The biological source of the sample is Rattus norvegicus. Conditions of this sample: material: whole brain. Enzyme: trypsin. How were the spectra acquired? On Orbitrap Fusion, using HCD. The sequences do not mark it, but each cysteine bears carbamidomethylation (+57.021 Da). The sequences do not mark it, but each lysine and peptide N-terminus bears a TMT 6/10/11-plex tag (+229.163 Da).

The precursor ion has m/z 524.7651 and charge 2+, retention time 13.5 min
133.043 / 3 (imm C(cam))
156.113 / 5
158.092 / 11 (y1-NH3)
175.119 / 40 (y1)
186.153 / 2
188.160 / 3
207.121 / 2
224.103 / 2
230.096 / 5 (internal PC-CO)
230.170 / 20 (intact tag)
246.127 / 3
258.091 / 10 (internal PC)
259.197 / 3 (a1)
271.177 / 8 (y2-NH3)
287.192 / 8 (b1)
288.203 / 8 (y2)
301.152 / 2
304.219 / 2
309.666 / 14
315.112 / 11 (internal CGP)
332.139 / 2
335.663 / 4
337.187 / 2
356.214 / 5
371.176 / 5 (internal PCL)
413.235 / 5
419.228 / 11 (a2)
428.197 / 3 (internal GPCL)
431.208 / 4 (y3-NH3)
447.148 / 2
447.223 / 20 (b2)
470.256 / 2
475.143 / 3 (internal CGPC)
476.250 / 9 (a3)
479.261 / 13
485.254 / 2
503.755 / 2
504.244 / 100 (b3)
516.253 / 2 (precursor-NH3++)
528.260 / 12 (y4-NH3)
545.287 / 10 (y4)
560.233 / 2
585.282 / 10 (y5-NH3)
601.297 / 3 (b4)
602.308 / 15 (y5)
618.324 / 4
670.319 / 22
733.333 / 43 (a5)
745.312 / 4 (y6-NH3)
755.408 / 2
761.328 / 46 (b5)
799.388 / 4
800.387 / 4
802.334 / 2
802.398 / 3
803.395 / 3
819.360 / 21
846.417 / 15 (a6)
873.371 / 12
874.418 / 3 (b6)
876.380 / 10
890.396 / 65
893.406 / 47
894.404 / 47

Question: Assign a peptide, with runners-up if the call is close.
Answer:
1. GCGPCLR (prob. 0.99)

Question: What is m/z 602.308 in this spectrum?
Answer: m/z 602.308 is y5: the last 5 residues (GPCLR), charge 1+.

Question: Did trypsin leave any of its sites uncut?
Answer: No site was missed.